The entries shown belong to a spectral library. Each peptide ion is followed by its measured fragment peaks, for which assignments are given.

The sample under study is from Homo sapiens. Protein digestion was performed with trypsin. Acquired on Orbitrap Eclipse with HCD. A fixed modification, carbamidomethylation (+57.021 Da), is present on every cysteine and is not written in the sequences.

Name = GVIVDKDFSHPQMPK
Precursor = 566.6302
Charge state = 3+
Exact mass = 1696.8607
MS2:
129.101[100] = a2
130.086[12] = y1-NH3
147.112[25] = y1
157.098[12] = b2
173.092[24]
175.118[24]
181.551[18]
185.165[14]
201.086[22]
215.138[12]
226.119[29]
229.133[13]
243.133[12]
244.164[32] = y2
269.108[14]
270.182[11] = b3
274.187[30]
357.166[18]
403.225[12]
407.201[12]
457.254[82]
458.248[23]
471.250[11]
489.266[55]
514.600[28] = y13^3+
514.928[18]
586.299[17]
597.277[13]
600.318[54] = y5
607.810[12] = y10^2+
646.338[15]
665.322[34] = y11^2+
692.354[20]
693.338[12]
695.336[12]
696.312[12]
699.372[12]
702.311[12]
710.328[12]
711.330[15]
714.853[38] = y12^2+
716.642[13]
728.360[11]
741.324[11]
748.907[15]
749.401[17]
771.392[40] = y13^2+
806.371[14]
807.383[16] = y7-NH3
810.435[13]
824.401[12] = y7
829.387[12]
846.462[13]
847.448[20]
863.427[16]
885.427[16]
938.419[15]
939.407[13]
943.519[11]
992.433[18]
993.418[13]
994.439[12]
998.523[12]
1086.519[14] = y9
END
Conf.: 0.99